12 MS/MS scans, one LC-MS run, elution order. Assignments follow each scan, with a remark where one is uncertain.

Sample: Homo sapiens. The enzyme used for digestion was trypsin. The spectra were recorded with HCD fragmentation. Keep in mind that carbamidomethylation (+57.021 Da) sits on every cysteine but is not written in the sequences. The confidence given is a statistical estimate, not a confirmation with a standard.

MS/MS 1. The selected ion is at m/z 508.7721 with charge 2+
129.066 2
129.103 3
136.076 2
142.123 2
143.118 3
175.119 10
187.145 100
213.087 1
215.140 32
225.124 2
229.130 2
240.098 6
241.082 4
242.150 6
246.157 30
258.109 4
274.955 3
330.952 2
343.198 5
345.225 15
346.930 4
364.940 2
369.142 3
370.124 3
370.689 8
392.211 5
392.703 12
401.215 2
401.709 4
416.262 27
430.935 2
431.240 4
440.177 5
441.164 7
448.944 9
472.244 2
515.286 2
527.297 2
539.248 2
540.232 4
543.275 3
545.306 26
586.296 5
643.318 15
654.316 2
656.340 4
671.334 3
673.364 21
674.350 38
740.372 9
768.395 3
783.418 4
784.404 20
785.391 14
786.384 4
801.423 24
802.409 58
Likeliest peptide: TLQQ(+0.98)EAVAR
Confidence in the match: near certain, 98%
Ion assignments:
m/z 175.119: y1
m/z 246.157: y2
m/z 345.225: y3
m/z 416.262: y4
m/z 545.306: y5
m/z 674.350: y6
m/z 802.409: y7
m/z 401.709: y7²⁺
m/z 215.140: b2
m/z 343.198: b3
m/z 472.244: b4
m/z 229.130: y2-NH3
m/z 527.297: y5-H2O
m/z 656.340: y6-H2O
m/z 784.404: y7-H2O
m/z 392.703: y7-H2O²⁺
m/z 654.316: b6-H2O
m/z 187.145: a2
m/z 242.150: LQ internal
m/z 258.109: QQ(+0.98) internal

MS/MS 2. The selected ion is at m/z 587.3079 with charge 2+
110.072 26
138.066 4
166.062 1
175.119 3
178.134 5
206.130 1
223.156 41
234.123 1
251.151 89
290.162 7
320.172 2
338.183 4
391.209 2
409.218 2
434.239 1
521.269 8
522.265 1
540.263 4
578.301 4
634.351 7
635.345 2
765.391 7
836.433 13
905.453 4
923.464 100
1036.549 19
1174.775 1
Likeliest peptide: HLSAMLSSTAR
Confidence in the match: near certain, 99%
Ion assignments:
m/z 175.119: y1
m/z 434.239: y4
m/z 521.269: y5
m/z 634.351: y6
m/z 765.391: y7
m/z 836.433: y8
m/z 923.464: y9
m/z 1036.549: y10
m/z 251.151: b2
m/z 338.183: b3
m/z 409.218: b4
m/z 540.263: b5
m/z 905.453: y9-H2O
m/z 320.172: b3-H2O
m/z 391.209: b4-H2O
m/z 223.156: a2
m/z 578.301: p-H2O²⁺
m/z 110.072: immonium H

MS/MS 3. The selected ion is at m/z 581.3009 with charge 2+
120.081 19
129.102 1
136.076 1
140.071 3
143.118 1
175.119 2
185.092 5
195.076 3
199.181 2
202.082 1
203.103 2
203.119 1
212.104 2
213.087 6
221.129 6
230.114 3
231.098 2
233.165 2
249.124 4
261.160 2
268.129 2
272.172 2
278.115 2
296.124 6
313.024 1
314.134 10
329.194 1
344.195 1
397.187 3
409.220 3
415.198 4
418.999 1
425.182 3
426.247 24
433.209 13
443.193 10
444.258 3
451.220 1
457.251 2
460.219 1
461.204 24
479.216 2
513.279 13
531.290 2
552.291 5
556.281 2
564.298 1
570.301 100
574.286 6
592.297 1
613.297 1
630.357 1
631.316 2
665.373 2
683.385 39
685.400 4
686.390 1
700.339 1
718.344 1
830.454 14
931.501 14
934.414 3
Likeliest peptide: Q(+0.98)TTFLGSPGPR
Confidence in the match: near certain, 99%
Ion assignments:
m/z 175.119: y1
m/z 272.172: y2
m/z 329.194: y3
m/z 426.247: y4
m/z 513.279: y5
m/z 570.301: y6
m/z 683.385: y7
m/z 830.454: y8
m/z 931.501: y9
m/z 231.098: b2
m/z 479.216: b4
m/z 592.297: b5
m/z 409.220: y4-NH3
m/z 552.291: y6-H2O
m/z 665.373: y7-H2O
m/z 457.251: y9-H2O²⁺
m/z 213.087: b2-H2O
m/z 314.134: b3-H2O
m/z 461.204: b4-H2O
m/z 574.286: b5-H2O
m/z 631.316: b6-H2O
m/z 718.344: b7-H2O
m/z 203.103: a2
m/z 451.220: a4
m/z 185.092: SP internal
m/z 221.129: TF-CO internal
m/z 233.165: FL-CO internal
m/z 249.124: TF internal
m/z 261.160: FL internal
m/z 120.081: immonium F

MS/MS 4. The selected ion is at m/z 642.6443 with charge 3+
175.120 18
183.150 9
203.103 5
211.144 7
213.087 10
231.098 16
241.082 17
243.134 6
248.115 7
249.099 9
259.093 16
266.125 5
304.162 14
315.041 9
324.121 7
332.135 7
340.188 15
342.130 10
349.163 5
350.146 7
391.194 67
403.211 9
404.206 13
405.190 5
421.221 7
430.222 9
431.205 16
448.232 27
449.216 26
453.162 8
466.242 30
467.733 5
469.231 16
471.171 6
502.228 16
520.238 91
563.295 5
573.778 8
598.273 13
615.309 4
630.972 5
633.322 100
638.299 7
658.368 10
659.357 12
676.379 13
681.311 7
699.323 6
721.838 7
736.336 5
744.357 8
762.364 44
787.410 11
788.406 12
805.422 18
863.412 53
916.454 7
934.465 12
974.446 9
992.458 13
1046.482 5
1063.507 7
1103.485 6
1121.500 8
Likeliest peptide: QHTVPLEEQ(+0.98)TELESER
Confidence in the match: near certain, 99%
Ion assignments:
m/z 175.120: y1
m/z 304.162: y2
m/z 391.194: y3
m/z 520.238: y4
m/z 633.322: y5
m/z 762.364: y6
m/z 863.412: y7
m/z 992.458: y8
m/z 1121.500: y9
m/z 266.125: b2
m/z 466.242: b4
m/z 563.295: b5
m/z 676.379: b6
m/z 805.422: b7
m/z 403.211: b7²⁺
m/z 934.465: b8
m/z 467.733: b8²⁺
m/z 1063.507: b9
m/z 502.228: y4-H2O
m/z 615.309: y5-H2O
m/z 744.357: y6-H2O
m/z 974.446: y8-H2O
m/z 1103.485: y9-H2O
m/z 721.838: y12-H2O²⁺
m/z 248.115: b2-H2O
m/z 249.099: b2-NH3
m/z 349.163: b3-H2O
m/z 350.146: b3-NH3
m/z 448.232: b4-H2O
m/z 449.216: b4-NH3
m/z 658.368: b6-H2O
m/z 659.357: b6-NH3
m/z 787.410: b7-H2O
m/z 916.454: b8-H2O
m/z 1046.482: b9-NH3
m/z 573.778: b10-H2O²⁺
m/z 638.299: b11-H2O²⁺
m/z 183.150: PL-CO internal
m/z 203.103: Q(+0.98)T-CO internal
m/z 211.144: PL internal
m/z 213.087: Q(+0.98)T-H2O internal
m/z 231.098: Q(+0.98)T internal
m/z 241.082: EE-H2O internal
m/z 243.134: LE internal
m/z 259.093: EE internal
m/z 340.188: PLE internal
m/z 469.231: PLEE internal
m/z 598.273: PLEEQ(+0.98) internal
m/z 699.323: PLEEQ(+0.98)T internal

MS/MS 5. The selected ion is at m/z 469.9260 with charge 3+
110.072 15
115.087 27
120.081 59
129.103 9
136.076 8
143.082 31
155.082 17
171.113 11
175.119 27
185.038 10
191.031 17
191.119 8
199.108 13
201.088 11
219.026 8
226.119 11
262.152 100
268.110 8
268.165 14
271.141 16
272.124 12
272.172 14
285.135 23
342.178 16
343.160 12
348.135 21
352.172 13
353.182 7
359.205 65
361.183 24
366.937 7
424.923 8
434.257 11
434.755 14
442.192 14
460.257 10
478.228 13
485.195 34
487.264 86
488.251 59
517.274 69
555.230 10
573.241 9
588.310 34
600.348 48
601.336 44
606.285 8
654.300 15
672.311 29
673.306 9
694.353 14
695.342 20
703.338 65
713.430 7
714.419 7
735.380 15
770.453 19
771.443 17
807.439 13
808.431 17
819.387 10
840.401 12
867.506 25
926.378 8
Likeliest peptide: AAQ(+0.98)APTPGLLQSPR
Confidence in the match: very likely, 90%
Next best: AAQAPTPGLLQSPR via the M+1 peak, long shot, 5%
Ion assignments for the first candidate:
m/z 175.119: y1
m/z 272.172: y2
m/z 359.205: y3
m/z 487.264: y4
m/z 600.348: y5
m/z 713.430: y6
m/z 770.453: y7
m/z 867.506: y8
m/z 434.257: y8²⁺
m/z 143.082: b2
m/z 272.124: b3
m/z 343.160: b4
m/z 695.342: b8
m/z 342.178: y3-NH3
m/z 115.087: a2
m/z 268.165: PGL internal
m/z 353.182: PTPG internal

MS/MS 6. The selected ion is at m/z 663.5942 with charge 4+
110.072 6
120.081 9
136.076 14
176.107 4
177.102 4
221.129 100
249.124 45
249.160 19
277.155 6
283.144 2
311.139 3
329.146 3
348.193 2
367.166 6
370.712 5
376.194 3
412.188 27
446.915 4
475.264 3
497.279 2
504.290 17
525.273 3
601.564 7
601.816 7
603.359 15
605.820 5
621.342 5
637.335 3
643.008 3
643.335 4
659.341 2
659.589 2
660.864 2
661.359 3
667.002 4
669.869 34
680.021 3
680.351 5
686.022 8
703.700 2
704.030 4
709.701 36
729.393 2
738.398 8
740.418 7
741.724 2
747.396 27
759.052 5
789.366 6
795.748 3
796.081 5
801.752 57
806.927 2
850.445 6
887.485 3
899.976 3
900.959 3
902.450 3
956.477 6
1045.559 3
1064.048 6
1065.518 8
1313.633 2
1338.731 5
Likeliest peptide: TFYIAEQVSHHPPVSAFHVSNRK
Confidence in the match: near certain, 99%
Ion assignments:
m/z 504.290: y4
m/z 603.359: y5
m/z 740.418: y6
m/z 370.712: y6²⁺
m/z 887.485: y7
m/z 1045.559: y9
m/z 621.342: y11²⁺
m/z 1338.731: y12
m/z 669.869: y12²⁺
m/z 446.915: y12³⁺
m/z 738.398: y13²⁺
m/z 806.927: y14²⁺
m/z 850.445: y15²⁺
m/z 899.976: y16²⁺
m/z 643.008: y17³⁺
m/z 686.022: y18³⁺
m/z 1064.048: y19²⁺
m/z 709.701: y19³⁺
m/z 747.396: y20³⁺
m/z 801.752: y21³⁺
m/z 601.564: y21⁴⁺
m/z 249.124: b2
m/z 412.188: b3
m/z 525.273: b4
m/z 1313.633: b11
m/z 956.477: b17²⁺
m/z 660.864: y12-H2O²⁺
m/z 661.359: y12-NH3²⁺
m/z 729.393: y13-H2O²⁺
m/z 221.129: a2
m/z 497.279: a4
m/z 659.341: p-NH3⁴⁺
m/z 249.160: YI-CO internal
m/z 277.155: YI internal
m/z 283.144: FY-CO internal
m/z 311.139: FY internal
m/z 329.146: AEQ internal
m/z 348.193: YIA internal
m/z 110.072: immonium H
m/z 120.081: immonium F
m/z 136.076: immonium Y
m/z 601.816: y21⁴⁺+i
m/z 659.589: p-NH3⁴⁺+i

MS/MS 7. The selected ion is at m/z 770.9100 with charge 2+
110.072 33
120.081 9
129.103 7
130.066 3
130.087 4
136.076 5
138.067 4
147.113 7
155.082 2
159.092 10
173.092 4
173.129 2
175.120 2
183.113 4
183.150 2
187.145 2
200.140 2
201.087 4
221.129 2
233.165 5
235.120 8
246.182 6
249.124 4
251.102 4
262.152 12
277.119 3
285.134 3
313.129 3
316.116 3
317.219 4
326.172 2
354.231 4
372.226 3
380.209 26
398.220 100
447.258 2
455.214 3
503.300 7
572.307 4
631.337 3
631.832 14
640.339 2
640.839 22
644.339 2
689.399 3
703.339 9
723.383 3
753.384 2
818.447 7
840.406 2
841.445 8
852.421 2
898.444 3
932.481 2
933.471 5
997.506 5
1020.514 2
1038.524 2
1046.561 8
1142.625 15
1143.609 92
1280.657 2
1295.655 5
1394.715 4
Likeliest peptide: LFHPLDQ(+0.98)SVWAVK
Confidence in the match: near certain, 99%
Ion assignments:
m/z 147.113: y1
m/z 246.182: y2
m/z 317.219: y3
m/z 503.300: y4
m/z 689.399: y6
m/z 818.447: y7
m/z 933.471: y8
m/z 1046.561: y9
m/z 1143.609: y10
m/z 572.307: y10²⁺
m/z 1280.657: y11
m/z 640.839: y11²⁺
m/z 398.220: b3
m/z 723.383: b6
m/z 852.421: b7
m/z 1038.524: b9
m/z 1295.655: b11
m/z 1394.715: b12
m/z 129.103: y1-H2O
m/z 130.087: y1-NH3
m/z 631.832: y11-H2O²⁺
m/z 380.209: b3-H2O
m/z 1020.514: b9-H2O
m/z 233.165: a2
m/z 235.120: HP internal
m/z 285.134: FH internal
m/z 326.172: PLD internal
m/z 455.214: PLDQ(+0.98) internal
m/z 110.072: immonium H
m/z 120.081: immonium F
m/z 159.092: immonium W

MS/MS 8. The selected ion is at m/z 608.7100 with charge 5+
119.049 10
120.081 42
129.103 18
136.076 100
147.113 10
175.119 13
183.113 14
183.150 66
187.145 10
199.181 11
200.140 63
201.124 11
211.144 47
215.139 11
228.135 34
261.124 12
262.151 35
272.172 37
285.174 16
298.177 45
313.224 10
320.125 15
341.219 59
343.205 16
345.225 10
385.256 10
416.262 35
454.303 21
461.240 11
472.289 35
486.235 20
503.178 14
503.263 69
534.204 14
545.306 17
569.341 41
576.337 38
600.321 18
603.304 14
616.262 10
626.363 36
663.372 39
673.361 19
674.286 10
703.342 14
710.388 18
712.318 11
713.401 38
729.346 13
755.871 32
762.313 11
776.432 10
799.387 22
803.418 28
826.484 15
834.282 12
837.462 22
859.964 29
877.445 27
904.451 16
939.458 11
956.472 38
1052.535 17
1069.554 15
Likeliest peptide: NLLLSGDNELYPLSPGKDM(+15.99)EPNGPSLPR
Confidence in the match: near certain, 99%
Ion assignments:
m/z 175.119: y1
m/z 272.172: y2
m/z 385.256: y3
m/z 472.289: y4
m/z 569.341: y5
m/z 285.174: y5²⁺
m/z 626.363: y6
m/z 837.462: y8
m/z 755.871: y14²⁺
m/z 799.387: y15²⁺
m/z 904.451: y17²⁺
m/z 603.304: y17³⁺
m/z 228.135: b2
m/z 341.219: b3
m/z 454.303: b4
m/z 956.472: b9
m/z 1069.554: b10
m/z 1052.535: b10-NH3
m/z 200.140: a2
m/z 313.224: a3
m/z 183.113: LS-H2O internal
m/z 183.150: PL-CO internal
m/z 201.124: LS internal
m/z 211.144: PL internal
m/z 261.124: YP internal
m/z 298.177: PLS internal
m/z 461.240: YPLS internal
m/z 674.286: PGKDM(+15.99)E internal
m/z 136.076: immonium Y

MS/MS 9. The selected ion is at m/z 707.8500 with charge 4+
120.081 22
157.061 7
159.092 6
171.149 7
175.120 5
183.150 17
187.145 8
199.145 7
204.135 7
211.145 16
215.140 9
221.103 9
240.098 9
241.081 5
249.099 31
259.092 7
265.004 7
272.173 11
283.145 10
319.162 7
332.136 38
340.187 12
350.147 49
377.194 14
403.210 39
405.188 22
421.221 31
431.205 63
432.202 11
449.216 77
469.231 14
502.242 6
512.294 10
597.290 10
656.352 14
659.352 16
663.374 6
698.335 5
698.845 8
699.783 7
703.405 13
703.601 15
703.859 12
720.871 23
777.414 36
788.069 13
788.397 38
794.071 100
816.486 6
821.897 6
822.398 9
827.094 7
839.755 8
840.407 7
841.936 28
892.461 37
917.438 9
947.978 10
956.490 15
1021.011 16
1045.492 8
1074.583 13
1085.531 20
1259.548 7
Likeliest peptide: (-17.03)-QHTVPLEEQTELESERLWQHVTR
Confidence in the match: very likely, 90%
Ion assignments:
m/z 175.120: y1
m/z 512.294: y4
m/z 656.352: y10²⁺
m/z 720.871: y11²⁺
m/z 777.414: y12²⁺
m/z 841.936: y13²⁺
m/z 892.461: y14²⁺
m/z 956.490: y15²⁺
m/z 1021.011: y16²⁺
m/z 1085.531: y17²⁺
m/z 794.071: y19³⁺
m/z 827.094: y20³⁺
m/z 249.099: b2
m/z 350.147: b3
m/z 449.216: b4
m/z 659.352: b6
m/z 788.397: b7
m/z 917.438: b8
m/z 1045.492: b9
m/z 947.978: y15-NH3²⁺
m/z 332.136: b3-H2O
m/z 431.205: b4-H2O
m/z 221.103: a2
m/z 421.221: a4
m/z 703.601: p-NH3⁴⁺
m/z 183.150: PL-CO internal
m/z 211.145: PL internal
m/z 241.081: EE-H2O internal
m/z 259.092: EE internal
m/z 340.187: PLE internal
m/z 469.231: PLEE internal
m/z 597.290: PLEEQ internal
m/z 698.335: PLEEQT internal
m/z 159.092: immonium W

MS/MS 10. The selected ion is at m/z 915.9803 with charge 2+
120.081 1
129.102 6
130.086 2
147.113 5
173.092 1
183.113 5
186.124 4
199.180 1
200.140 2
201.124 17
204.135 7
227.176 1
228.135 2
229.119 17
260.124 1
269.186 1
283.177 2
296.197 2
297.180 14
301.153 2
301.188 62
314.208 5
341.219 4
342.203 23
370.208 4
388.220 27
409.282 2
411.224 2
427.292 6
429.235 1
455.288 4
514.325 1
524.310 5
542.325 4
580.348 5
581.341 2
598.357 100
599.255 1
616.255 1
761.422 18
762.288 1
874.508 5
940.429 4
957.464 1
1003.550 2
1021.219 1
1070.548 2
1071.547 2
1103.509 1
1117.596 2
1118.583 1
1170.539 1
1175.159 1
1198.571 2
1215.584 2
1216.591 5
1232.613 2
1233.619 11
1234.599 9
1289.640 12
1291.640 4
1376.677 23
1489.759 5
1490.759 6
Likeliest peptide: N(+0.98)LLLSGDNELYPLSPGK
Confidence in the match: near certain, 99%
Ion assignments:
m/z 147.113: y1
m/z 204.135: y2
m/z 301.188: y3
m/z 388.220: y4
m/z 598.357: y6
m/z 761.422: y7
m/z 874.508: y8
m/z 1003.550: y9
m/z 1117.596: y10
m/z 1232.613: y11
m/z 1289.640: y12
m/z 1376.677: y13
m/z 1489.759: y14
m/z 229.119: b2
m/z 342.203: b3
m/z 455.288: b4
m/z 542.325: b5
m/z 957.464: b9
m/z 1070.548: b10
m/z 129.102: y1-H2O
m/z 130.086: y1-NH3
m/z 186.124: y2-H2O
m/z 283.177: y3-H2O
m/z 370.208: y4-H2O
m/z 580.348: y6-H2O
m/z 524.310: b5-H2O
m/z 940.429: b9-NH3
m/z 1215.584: b11-H2O
m/z 1216.591: b11-NH3
m/z 201.124: a2
m/z 314.208: a3
m/z 427.292: a4
m/z 514.325: a5
m/z 199.180: LL-CO internal
m/z 227.176: LL internal
m/z 1071.547: b10+i
m/z 1490.759: y14+i

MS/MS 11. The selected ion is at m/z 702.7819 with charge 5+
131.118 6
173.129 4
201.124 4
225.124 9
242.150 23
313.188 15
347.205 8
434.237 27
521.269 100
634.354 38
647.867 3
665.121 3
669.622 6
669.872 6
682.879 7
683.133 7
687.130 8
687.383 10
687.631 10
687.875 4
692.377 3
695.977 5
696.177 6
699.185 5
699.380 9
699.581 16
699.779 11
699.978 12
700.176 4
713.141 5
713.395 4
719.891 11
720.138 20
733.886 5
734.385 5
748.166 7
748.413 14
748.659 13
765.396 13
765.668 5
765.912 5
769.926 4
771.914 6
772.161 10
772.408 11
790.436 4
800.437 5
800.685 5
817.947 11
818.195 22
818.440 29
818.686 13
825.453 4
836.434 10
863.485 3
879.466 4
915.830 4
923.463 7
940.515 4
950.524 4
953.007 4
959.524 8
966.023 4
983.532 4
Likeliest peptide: LQALHEAILSIREAQQELHRHLSAMLSSTAR
Confidence in the match: very likely, 90%
Ion assignments:
m/z 347.205: y3
m/z 434.237: y4
m/z 521.269: y5
m/z 634.354: y6
m/z 765.396: y7
m/z 836.434: y8
m/z 923.463: y9
m/z 733.886: y13²⁺
m/z 790.436: y14²⁺
m/z 242.150: b2
m/z 313.188: b3
m/z 692.377: b6
m/z 966.023: b17²⁺
m/z 825.453: b21³⁺
m/z 915.830: b24³⁺
m/z 959.524: b25³⁺
m/z 225.124: b2-NH3
m/z 699.185: p-H2O⁵⁺
m/z 699.380: p-NH3⁵⁺
m/z 173.129: LS-CO internal
m/z 201.124: LS internal
m/z 699.581: p-NH3⁵⁺+i
m/z 699.779: p-NH3⁵⁺+2i
m/z 699.978: p-NH3⁵⁺+3i
m/z 734.385: y13²⁺+i

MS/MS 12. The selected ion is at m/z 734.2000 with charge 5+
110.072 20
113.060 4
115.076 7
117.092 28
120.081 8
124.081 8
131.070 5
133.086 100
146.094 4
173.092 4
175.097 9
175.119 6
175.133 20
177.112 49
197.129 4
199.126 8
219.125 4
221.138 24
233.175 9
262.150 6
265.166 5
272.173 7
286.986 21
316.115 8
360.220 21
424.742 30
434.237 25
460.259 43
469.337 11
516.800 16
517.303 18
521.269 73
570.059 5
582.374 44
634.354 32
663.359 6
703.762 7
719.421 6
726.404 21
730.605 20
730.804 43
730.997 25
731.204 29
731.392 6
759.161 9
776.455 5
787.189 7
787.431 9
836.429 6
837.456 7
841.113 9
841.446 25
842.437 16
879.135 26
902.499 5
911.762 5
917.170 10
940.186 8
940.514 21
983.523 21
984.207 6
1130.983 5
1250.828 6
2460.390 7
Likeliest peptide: RLQALHEAILSIREAQQ(+0.98)ELHRHLSAMLSSTAR
Confidence in the match: long shot, 30%
Next best: RLQALHEAILSIREAQ(+0.98)QELHRHLSAMLSSTAR, long shot, 30%; RLQALHEAILSIREAQQELHRHLSAMLSSTAR via the M+1 peak, long shot, 25%
Ion assignments for the first candidate:
m/z 175.119: y1
m/z 434.237: y4
m/z 521.269: y5
m/z 634.354: y6
m/z 836.429: y8
m/z 841.446: y22³⁺
m/z 879.135: y23³⁺
m/z 940.514: y25³⁺
m/z 983.523: y26³⁺
m/z 582.374: b5
m/z 360.220: b6²⁺
m/z 424.742: b7²⁺
m/z 460.259: b8²⁺
m/z 516.800: b9²⁺
m/z 902.499: b8-NH3
m/z 730.605: p-H2O⁵⁺
m/z 730.804: p-NH3⁵⁺
m/z 173.092: TA internal
m/z 110.072: immonium H
m/z 517.303: b9²⁺+i